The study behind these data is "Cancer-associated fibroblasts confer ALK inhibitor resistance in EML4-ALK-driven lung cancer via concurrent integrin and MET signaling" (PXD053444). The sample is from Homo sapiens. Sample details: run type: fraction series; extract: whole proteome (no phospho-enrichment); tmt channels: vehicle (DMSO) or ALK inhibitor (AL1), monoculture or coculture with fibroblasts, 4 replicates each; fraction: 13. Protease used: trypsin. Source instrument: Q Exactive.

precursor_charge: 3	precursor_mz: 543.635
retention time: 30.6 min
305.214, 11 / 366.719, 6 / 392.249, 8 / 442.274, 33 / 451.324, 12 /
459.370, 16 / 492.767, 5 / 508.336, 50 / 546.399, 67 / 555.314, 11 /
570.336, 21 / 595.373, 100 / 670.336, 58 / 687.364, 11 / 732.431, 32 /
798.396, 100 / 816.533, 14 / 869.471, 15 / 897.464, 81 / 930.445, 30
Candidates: {"(tmtpro)-SYDQVHSGK(tmtpro)": "near certain"}
Mods: a TMTpro tag on the N-terminus and a TMTpro tag on K9 | Chemical formula: C59[13C]14H115N15[15N]4O22 | Calculated monoisotopic mass: 1627.8815 Da | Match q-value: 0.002 | Protein match: Peroxisomal acyl-coenzyme A oxidase 1 (ACOX1, Q15067) | Taxon: Homo sapiens | Precursor neutral mass: 1627.883 Da
Fragment assignments:
305.214: tag ion
366.719: y4++
392.249: b1
451.324: y1
508.336: y2
555.314: b2
595.373: y3
670.336: b3
732.431: y4
798.396: b4
869.471: a5
897.464: b5